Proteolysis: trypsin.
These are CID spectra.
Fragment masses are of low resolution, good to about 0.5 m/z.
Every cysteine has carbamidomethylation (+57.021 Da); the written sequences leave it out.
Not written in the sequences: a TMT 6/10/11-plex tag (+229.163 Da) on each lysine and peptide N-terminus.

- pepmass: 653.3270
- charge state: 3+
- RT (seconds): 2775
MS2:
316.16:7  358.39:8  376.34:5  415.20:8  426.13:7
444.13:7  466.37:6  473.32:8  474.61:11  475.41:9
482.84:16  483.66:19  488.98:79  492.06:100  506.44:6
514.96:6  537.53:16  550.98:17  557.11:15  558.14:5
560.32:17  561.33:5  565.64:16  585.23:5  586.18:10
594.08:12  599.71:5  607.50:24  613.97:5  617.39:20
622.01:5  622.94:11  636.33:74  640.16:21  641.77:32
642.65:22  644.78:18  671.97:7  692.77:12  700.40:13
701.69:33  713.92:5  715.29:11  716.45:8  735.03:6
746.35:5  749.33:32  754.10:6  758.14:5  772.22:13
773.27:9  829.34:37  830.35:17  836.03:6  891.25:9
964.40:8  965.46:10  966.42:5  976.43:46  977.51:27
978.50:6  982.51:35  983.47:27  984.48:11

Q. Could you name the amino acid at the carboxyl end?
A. It is cysteine (C).

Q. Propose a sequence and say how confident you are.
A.
- NELENFPLNTIQHC (99%)

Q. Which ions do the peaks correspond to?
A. 444.13 (y(3)); 557.11 (y(4)); 772.22 (y(6)); 982.51 (y(8)); 492.06 (y(8)^2); 565.64 (y(9)^2); 473.32 (b(2)); 586.18 (b(3)); 715.29 (b(4)); 829.34 (b(5)); 976.43 (b(6)); 537.53 (b(7)^2); 594.08 (b(8)^2); 701.69 (b(10)^2); 426.13 (y(3)-H2O); 640.16 (y(5)-H2O); 964.40 (y(8)-H2O); 482.84 (y(8)-H2O^2); 641.77 (b(9)-H2O^2); 558.14 (y(4) 13C); 773.27 (y(6) 13C); 830.35 (b(5) 13C); 977.51 (b(6) 13C); 983.47 (y(8) 13C)